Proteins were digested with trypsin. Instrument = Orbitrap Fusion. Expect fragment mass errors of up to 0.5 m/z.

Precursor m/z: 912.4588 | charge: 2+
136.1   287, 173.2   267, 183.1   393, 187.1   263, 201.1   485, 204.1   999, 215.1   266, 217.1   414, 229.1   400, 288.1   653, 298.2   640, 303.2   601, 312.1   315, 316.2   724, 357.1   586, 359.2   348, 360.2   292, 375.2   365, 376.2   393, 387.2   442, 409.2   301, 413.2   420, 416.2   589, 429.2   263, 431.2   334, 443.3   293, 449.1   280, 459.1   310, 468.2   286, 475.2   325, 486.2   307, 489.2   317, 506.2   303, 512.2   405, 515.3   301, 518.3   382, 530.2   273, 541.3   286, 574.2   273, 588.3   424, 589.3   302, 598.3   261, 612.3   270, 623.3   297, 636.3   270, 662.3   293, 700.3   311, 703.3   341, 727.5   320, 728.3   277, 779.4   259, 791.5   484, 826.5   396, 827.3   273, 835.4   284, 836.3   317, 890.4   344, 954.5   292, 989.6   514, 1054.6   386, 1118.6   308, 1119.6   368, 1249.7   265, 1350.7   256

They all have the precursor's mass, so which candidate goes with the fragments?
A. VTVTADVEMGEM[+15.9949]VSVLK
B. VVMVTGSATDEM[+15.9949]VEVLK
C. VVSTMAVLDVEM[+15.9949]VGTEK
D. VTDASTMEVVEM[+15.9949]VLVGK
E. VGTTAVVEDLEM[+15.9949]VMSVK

Chosen: D (VTDASTMEVVEM[+15.9949]VLVGK).

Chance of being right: 99%
Identified fragments: 204.1 y2, 316.2 b3, 288.1 a3, 298.2 b3-H2O, 303.2 y3, 416.2 y4, 989.6 y9, 201.1 b2, 791.5 y7, 387.2 b4, 183.1 b2-H2O, 359.2 a4, 890.4 y8, 1118.6 y10, 515.3 y5, 662.3 y6, 835.4 b8, 173.2 a2, 1249.7 y11, 187.1 y2-NH3, 1350.7 y12